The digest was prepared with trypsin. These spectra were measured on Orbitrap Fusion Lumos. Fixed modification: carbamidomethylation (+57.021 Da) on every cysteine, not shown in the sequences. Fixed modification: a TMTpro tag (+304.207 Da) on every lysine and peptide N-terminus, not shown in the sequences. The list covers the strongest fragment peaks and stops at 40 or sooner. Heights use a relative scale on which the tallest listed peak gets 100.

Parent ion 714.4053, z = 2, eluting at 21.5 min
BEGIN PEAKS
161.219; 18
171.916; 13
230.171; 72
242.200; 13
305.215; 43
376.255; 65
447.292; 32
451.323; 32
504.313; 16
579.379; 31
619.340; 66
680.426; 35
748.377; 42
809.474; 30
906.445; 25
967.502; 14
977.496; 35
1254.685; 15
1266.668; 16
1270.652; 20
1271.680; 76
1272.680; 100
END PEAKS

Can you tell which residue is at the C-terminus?
Lysine, written K.

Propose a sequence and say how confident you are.
AAGDETGAK
Match probability: 99%

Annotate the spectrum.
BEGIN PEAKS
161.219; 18 unassigned
171.916; 13 unassigned
230.171; 72 unassigned
242.200; 13 unassigned
305.215; 43 tag ion
376.255; 65 b1
447.292; 32 b2
451.323; 32 y1
504.313; 16 b3
579.379; 31 y3
619.340; 66 b4
680.426; 35 y4
748.377; 42 b5
809.474; 30 y5
906.445; 25 b7
967.502; 14 unassigned
977.496; 35 b8
1254.685; 15 unassigned
1266.668; 16 unassigned
1270.652; 20 unassigned
1271.680; 76 unassigned
1272.680; 100 unassigned
END PEAKS